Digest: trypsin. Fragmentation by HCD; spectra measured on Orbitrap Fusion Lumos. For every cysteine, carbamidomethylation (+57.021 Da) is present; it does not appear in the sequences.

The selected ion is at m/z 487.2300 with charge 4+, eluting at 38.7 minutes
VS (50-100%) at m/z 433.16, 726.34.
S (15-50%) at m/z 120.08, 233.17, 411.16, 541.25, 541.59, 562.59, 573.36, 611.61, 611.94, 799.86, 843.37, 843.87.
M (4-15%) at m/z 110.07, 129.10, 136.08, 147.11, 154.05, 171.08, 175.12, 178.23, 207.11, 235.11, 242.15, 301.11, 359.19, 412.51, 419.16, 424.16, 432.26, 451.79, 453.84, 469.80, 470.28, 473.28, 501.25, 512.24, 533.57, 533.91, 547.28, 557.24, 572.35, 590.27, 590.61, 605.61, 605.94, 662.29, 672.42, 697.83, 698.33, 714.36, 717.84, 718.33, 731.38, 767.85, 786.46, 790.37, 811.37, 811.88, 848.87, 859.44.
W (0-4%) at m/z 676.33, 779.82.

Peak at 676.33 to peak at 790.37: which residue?
The gap is 114.04, which matches asparagine (N), residue mass 114.04.

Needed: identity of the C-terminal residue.
Lysine, i.e. K.

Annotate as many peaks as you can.
- 147.11: y1 +K
- 432.26: y3 +RE
- 547.28: y4 +D
- 676.33: y5 +E
- 790.37: y6 +N
- 697.83: y11 2+
- 726.34: y12 2+ +G
- 799.86: y13 2+ +M(ox)
- 533.57: y13 3+
- 843.37: y14 2+ +S
- 562.59: y14 3+
- 611.61: y15 3+ +F
- 129.10: y1-H2O
- 767.85: y13-CH4SO 2+
- 811.37: y14-CH4SO 2+
- 233.17: a2
- 120.08: imm F
- 136.08: imm Y
- 533.91: y13 3+ isotope
- 611.94: y15 3+ isotope
- 698.33: y11 2+ isotope
- 811.88: y14-CH4SO 2+ isotope
- 843.87: y14 2+ isotope

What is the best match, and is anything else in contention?
1. IFSM(ox)GYRGPMNEDREK [98%]

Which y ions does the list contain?
y1, y3, y4, y5, y6, y11, y12, y13, y14 and y15.

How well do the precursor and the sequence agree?
The error is +4.5 ppm, given a calculated m/z of 487.2278.

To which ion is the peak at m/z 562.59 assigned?
The ion at m/z 562.59 is y14 3+, corresponding to the last 14 residues (SMGYRGPMNEDREK), charge 3+.

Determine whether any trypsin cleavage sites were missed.
n = 2; after R7 and R14.